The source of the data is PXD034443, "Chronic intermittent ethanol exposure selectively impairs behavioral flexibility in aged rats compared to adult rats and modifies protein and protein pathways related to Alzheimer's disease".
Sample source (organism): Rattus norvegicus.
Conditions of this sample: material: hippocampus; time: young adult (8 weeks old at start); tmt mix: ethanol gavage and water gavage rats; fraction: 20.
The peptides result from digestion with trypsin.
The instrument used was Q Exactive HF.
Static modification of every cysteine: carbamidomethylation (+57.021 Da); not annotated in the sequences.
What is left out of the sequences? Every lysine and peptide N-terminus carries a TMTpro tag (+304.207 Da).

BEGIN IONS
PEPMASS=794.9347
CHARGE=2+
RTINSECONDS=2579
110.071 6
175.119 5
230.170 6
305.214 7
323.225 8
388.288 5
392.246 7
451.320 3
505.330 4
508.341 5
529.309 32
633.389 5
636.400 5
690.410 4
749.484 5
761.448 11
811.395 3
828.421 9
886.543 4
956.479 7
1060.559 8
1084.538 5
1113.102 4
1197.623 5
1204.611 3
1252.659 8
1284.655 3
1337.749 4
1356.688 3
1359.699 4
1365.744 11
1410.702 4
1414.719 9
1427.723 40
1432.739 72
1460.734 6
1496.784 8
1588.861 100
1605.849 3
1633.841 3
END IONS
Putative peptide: SIQGAPSDSGPLR
Chance of being right: 99%
Theoretical neutral mass: 1587.8541 Da | Intensity explained: 48% | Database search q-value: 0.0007 | Neutral mass: 1587.855 Da | Residues the ladder does not order: P6-D8, S9-G10, P11-L12
Annotated peaks:
175.119  y1
305.214  intact tag
392.246  b1
505.330  b2
529.309  y5
633.389  b3
690.410  b4
761.448  b5
811.395  y8-NH3
828.421  y8
956.479  y10
1060.559  b8
1084.538  y11
1197.623  y12
1204.611  b10
1588.861  prec